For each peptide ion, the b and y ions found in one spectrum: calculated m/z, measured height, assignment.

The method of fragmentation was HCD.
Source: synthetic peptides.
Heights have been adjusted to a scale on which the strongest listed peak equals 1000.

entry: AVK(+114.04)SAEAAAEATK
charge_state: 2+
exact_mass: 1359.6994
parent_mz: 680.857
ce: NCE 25
x: [595.8042, 948.4633, 413.2507, 861.4312, 790.3941, 1190.6012, 645.3384, 661.3515, 500.2827, 519.2773, 590.3144, 319.1976, 448.2402, 571.3198, 171.1128, 248.1605, 700.3624, 842.4366, 147.1128, 771.3995, 913.4738, 1042.5164, 1214.6012, 457.2405, 1113.5535]
h: [1000, 730, 340, 230, 120, 120, 90, 90, 60, 60, 60, 50, 50, 50, 40, 40, 40, 40, 30, 30, 30, 30, 30, 20, 20]
assignment: ["y11(2+)", "y10", "b3", "y9", "y8", "y11", "y12(2+)", "y7", "b4", "y5", "y6", "y3", "y4", "b5", "b2", "y2", "b6", "b8", "y1", "b7", "b9", "b10", "b12", "b9(2+)", "b11"]

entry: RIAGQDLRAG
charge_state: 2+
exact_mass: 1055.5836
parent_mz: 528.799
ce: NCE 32
x: [416.2616, 641.3365, 455.7645, 787.4057, 900.4897, 754.4206, 526.3096, 270.1924, 147.0764, 716.3686, 303.1775, 341.2296, 491.2831, 531.2885, 321.1719]
h: [1000, 900, 130, 110, 70, 60, 50, 40, 30, 30, 20, 20, 20, 20, 10]
assignment: ["y4", "b6", "b8(2+)", "y8", "y9", "b7", "b5", "b2", "y2", "y7", "y3", "b3", "b9(2+)", "y5", "b6(2+)"]

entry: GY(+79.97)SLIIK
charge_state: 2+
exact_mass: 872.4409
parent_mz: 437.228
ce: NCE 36
x: [388.0904, 147.1128, 260.1969, 301.0584, 573.3970, 501.1745, 373.2809, 486.3650, 614.2585, 816.4267]
h: [1000, 930, 660, 640, 210, 180, 160, 70, 30, 30]
assignment: ["b3", "y1", "y2", "b2", "y5", "b4", "y3", "y4", "b5", "y6"]

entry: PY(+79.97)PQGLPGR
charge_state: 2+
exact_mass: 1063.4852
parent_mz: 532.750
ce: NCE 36
x: [724.4100, 341.0897, 175.1190, 499.2987, 329.1932, 967.4397, 362.7086, 627.3573, 442.2773]
h: [1000, 520, 190, 180, 150, 110, 70, 70, 10]
assignment: ["y7", "b2", "y1", "y5", "y3", "y8", "y7(2+)", "y6", "y4"]

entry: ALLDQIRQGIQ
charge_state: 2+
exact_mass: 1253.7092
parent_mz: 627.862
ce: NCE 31
x: [957.5112, 995.5632, 1070.5953, 185.1284, 842.4843, 260.1605, 714.4257, 298.2125]
h: [1000, 910, 830, 810, 600, 290, 200, 100]
assignment: ["y8", "b9", "y9", "b2", "y7", "y2", "y6", "b3"]

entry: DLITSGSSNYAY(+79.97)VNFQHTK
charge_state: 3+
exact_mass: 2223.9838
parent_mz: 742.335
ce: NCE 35
x: [229.1183, 1187.5245, 1116.4874, 774.3893, 873.4577, 385.2194, 660.3464, 248.1605, 1350.5878, 342.2024, 513.2780, 147.1128, 443.2500, 942.4016, 1464.6307]
h: [1000, 450, 400, 350, 350, 330, 200, 140, 140, 130, 100, 70, 70, 40, 40]
assignment: ["b2", "y9", "y8", "y6", "y7", "y3", "y5", "y2", "y10", "b3", "y4", "y1", "b4", "y16(2+)", "y11"]

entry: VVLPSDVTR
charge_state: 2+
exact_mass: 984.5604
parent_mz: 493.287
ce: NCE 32
x: [674.3468, 199.1441, 337.6770, 787.4308, 577.2940, 394.2191, 375.2350, 175.1190, 312.2282, 490.2620, 886.4993, 276.1666]
h: [1000, 710, 560, 340, 150, 130, 100, 40, 40, 40, 30, 10]
assignment: ["y6", "b2", "y6(2+)", "y7", "y5", "y7(2+)", "y3", "y1", "b3", "y4", "y8", "y2"]

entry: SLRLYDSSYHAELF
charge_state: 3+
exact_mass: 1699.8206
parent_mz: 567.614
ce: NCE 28
x: [711.8361, 166.0863, 768.3781, 647.3148, 611.7962, 279.1703, 748.3988, 1085.5262]
h: [1000, 440, 380, 170, 150, 50, 50, 50]
assignment: ["b12(2+)", "y1", "b13(2+)", "b11(2+)", "b10(2+)", "y2", "b6", "b9"]